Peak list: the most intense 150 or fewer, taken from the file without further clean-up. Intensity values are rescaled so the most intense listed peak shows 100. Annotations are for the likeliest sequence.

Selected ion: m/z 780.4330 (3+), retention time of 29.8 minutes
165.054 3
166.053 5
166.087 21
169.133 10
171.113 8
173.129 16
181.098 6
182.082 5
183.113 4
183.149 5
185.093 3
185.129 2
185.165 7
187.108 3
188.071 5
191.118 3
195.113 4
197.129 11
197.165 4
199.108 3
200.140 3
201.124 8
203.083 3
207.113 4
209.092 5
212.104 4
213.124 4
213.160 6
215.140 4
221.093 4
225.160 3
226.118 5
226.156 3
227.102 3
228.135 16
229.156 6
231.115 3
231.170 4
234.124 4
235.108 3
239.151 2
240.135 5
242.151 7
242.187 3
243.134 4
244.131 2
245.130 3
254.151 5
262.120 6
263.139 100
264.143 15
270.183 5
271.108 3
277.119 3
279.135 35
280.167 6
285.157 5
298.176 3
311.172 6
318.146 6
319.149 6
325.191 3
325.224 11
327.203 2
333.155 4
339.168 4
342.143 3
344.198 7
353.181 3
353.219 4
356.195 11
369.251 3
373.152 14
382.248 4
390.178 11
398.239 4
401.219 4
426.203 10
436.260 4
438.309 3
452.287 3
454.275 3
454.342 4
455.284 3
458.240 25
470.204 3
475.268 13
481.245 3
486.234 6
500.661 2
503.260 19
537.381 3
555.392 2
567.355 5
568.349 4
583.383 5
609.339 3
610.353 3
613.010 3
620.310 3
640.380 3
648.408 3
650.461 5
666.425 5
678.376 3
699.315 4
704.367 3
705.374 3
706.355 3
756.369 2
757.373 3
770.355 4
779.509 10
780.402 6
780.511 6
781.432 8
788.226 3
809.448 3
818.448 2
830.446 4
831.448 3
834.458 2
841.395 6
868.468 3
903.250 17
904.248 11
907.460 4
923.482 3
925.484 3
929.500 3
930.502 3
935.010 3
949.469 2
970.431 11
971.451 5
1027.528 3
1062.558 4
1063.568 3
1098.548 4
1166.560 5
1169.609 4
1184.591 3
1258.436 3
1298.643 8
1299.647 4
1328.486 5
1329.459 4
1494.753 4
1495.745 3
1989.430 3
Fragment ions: y1+ +F (166.087); y2+ +P (263.139); b2+ +SI (201.124); b6+ (610.353); b8+ +AQ (809.448); b10+ +M[Oxidation]A (1027.528); b11+ +A (1098.548); b12+ +A (1169.609); b13+ +E (1298.643); b15+ +PV (1494.753); b17++ +KI (868.468); y2-H2O+ (245.130); b2-H2O+ (183.113); a2+ (173.129); int(PVK) (325.224); int(PPSA) (353.181); int(PVKI) (438.309); int(KIVI) (454.342); int(IVIE) (455.284); int(PPSAQ) (481.245); int(PVKIV) (537.381); int(PVKIVI) (650.461); y2+ isotope (264.143); b13+ isotope (1299.647); b15+ isotope (1495.745)
Candidate peptides: {"SIKPPSAQM[Oxidation]AAAEPVKIVIEPF": "probable"}
Modifications: oxidation on M9 | Formula: C107H175N25O31S | Calculated mass: 2338.2607 Da | Share of listed intensity explained: 27% | Cleavages seen: 11 of 21 | Organism: Nitrospira moscoviensis | Order taken from the database: S1-I2, K3-S6, A7-Q8, M9-A10, P14-V15, K16-I17, V18-E20

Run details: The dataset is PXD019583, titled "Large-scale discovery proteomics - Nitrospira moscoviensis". The material is from Nitrospira moscoviensis. The sample: strain: M-1; genome: NZ_CP011801.1; material: cells; medium: NOB mineral salts medium with nitrite; setting: membrane bioreactor, steady state; extract: membrane protein fraction (DDM solubilised). Proteolysis was carried out with chymotrypsin. Measured on Q Exactive.